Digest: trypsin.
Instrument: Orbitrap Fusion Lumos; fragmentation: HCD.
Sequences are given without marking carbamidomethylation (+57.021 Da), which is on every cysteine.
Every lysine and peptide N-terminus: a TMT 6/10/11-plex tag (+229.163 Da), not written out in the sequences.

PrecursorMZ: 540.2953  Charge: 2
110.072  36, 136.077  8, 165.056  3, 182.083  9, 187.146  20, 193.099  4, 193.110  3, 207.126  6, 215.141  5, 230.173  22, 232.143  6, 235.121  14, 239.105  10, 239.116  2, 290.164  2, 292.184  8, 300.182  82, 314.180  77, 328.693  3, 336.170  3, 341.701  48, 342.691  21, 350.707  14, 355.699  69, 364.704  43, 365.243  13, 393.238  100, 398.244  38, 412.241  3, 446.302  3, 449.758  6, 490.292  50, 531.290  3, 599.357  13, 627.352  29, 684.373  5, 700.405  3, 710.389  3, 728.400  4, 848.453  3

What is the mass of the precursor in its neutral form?
That works out to 1078.576 Da: (m/z − 1.00728) × 2.

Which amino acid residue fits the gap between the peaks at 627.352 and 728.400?
Difference 101.048, in line with threonine (T) (residue mass 101.048).

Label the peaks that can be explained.
182.08 (y1) | 239.11 (y2) | 393.24 (b1) | 490.29 (b2) | 627.35 (b3) | 728.40 (b4) | 364.70 (b4 2+) | 449.76 (b6 2+) | 710.39 (b4-H2O) | 355.70 (b4-H2O 2+) | 412.24 (b5-H2O 2+) | 365.24 (a1) | 599.36 (a3) | 700.41 (a4) | 531.29 (prec-H2O 2+) | 187.15 (int. TL-CO) | 207.13 (int. PH-CO) | 215.14 (int. TL) | 235.12 (int. PH) | 239.12 (int. HT) | 336.17 (int. PHT) | 110.07 (imm. H) | 136.08 (imm. Y) | 230.17 (cleaved tag)

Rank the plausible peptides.
* YPHTLGY (secure)